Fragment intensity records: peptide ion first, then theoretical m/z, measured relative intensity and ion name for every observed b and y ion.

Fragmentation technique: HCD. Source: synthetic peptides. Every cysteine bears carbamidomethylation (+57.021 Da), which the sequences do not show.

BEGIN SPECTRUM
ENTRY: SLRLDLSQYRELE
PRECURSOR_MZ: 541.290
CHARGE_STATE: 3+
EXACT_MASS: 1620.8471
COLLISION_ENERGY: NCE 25
ProductMz | I | assignment
:-: | :-: | :-:
148.060 | 46 | y1
201.123 | 5 | b2
261.145 | 7 | y2
293.171 | 6 | b5^2
349.713 | 10 | b6^2
355.179 | 4 | y5^2
357.224 | 3 | b3
393.229 | 21 | b7^2
419.209 | 7 | y6^2
457.259 | 6 | b8^2
462.725 | 8 | y7^2
470.309 | 2 | b4
519.267 | 1 | y8^2
538.790 | 2 | b9^2
546.288 | 17 | y4
585.336 | 35 | b5
616.841 | 8 | b10^2
681.362 | 70 | b11^2
698.420 | 48 | b6
709.352 | 68 | y5
711.373 | 8 | y11^2
737.904 | 100 | b12^2
785.452 | 18 | b7
837.410 | 30 | y6
913.510 | 8 | b8
924.442 | 9 | y7
END SPECTRUM

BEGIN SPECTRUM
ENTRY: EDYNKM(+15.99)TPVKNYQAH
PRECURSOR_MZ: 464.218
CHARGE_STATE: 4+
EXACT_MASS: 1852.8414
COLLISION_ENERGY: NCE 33
ProductMz | I | assignment
:-: | :-: | :-:
156.077 | 100 | y1
227.114 | 36 | y2
245.077 | 4 | b2
259.622 | 4 | y4^2
316.643 | 4 | y5^2
319.503 | 15 | y8^3
355.172 | 11 | y3
380.690 | 20 | y6^2
430.225 | 15 | y7^2
444.896 | 4 | y11^3
446.212 | 2 | b11^3
478.751 | 68 | y8^2
482.910 | 5 | y12^3
518.236 | 19 | y4
529.275 | 8 | y9^2
537.265 | 5 | y13^3
543.252 | 1 | b13^3
575.607 | 2 | y14^3
602.793 | 5 | y10^2
632.279 | 38 | y5
666.840 | 3 | y11^2
723.862 | 2 | y12^2
760.374 | 26 | y6
859.442 | 6 | y7
956.495 | 3 | y8
END SPECTRUM

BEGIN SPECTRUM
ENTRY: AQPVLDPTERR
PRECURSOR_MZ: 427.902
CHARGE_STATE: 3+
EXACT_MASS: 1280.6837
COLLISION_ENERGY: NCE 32
ProductMz | I | assignment
:-: | :-: | :-:
166.114 | 2 | y2^2
175.119 | 13 | y1
200.103 | 20 | b2
329.685 | 100 | y5^2
331.220 | 7 | y2
387.199 | 3 | y6^2
443.741 | 16 | y7^2
493.275 | 16 | y8^2
541.801 | 68 | y9^2
561.310 | 2 | y4
658.363 | 21 | y5
773.390 | 2 | y6
886.474 | 3 | y7
END SPECTRUM

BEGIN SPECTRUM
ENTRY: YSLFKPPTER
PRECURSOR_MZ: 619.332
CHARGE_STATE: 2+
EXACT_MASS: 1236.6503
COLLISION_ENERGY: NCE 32
ProductMz | I | assignment
:-: | :-: | :-:
175.119 | 7 | y1
251.103 | 10 | b2
300.161 | 5 | y5^2
364.187 | 8 | b3
437.743 | 2 | y7^2
494.285 | 5 | y8^2
502.262 | 6 | y4
511.255 | 3 | b4
537.801 | 9 | y9^2
599.315 | 100 | y5
727.410 | 21 | y6
874.478 | 18 | y7
987.562 | 4 | y8
1074.594 | 1 | y9
END SPECTRUM

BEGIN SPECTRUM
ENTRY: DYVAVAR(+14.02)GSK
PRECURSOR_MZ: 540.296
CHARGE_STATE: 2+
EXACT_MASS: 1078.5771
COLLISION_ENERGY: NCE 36
ProductMz | I | assignment
:-: | :-: | :-:
147.113 | 2 | y1
279.098 | 63 | b2
291.166 | 4 | y3
316.198 | 4 | y6^2
351.716 | 6 | y7^2
378.166 | 17 | b3
401.251 | 13 | y8^2
449.203 | 5 | b4
461.283 | 3 | y4
482.782 | 2 | y9^2
532.320 | 24 | y5
631.389 | 36 | y6
702.426 | 100 | y7
801.494 | 35 | y8
END SPECTRUM

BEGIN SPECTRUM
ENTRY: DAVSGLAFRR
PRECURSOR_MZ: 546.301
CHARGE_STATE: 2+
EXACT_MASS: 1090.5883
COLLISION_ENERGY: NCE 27
ProductMz | I | assignment
:-: | :-: | :-:
175.119 | 15 | y1
187.071 | 8 | b2
286.140 | 5 | b3
331.708 | 1 | y5^2
360.219 | 1 | y6^2
373.172 | 3 | b4
403.735 | 3 | y7^2
430.193 | 1 | b5
453.269 | 10 | y8^2
478.288 | 1 | y3
488.788 | 100 | y9^2
549.326 | 2 | y4
719.431 | 5 | y6
806.463 | 7 | y7
917.484 | 8 | b9
END SPECTRUM

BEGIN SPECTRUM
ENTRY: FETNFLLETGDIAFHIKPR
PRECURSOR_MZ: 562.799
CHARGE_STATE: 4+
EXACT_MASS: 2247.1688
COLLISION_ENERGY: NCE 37
ProductMz | I | assignment
:-: | :-: | :-:
175.119 | 22 | y1
272.172 | 76 | y2
277.118 | 32 | b2
325.708 | 39 | y5^2
378.166 | 12 | b3
399.243 | 28 | y6^2
400.267 | 80 | y3
434.761 | 41 | y7^2
491.303 | 46 | y8^2
492.209 | 35 | b4
513.351 | 71 | y4
548.817 | 16 | y9^2
577.327 | 49 | y10^2
627.851 | 62 | y11^2
639.277 | 59 | b5
650.410 | 100 | y5
692.373 | 33 | y12^2
748.915 | 18 | y13^2
752.361 | 11 | b6
797.478 | 69 | y6
868.515 | 83 | y7
981.599 | 18 | y8
1096.626 | 9 | y9
1153.648 | 14 | y10
1254.695 | 14 | y11
END SPECTRUM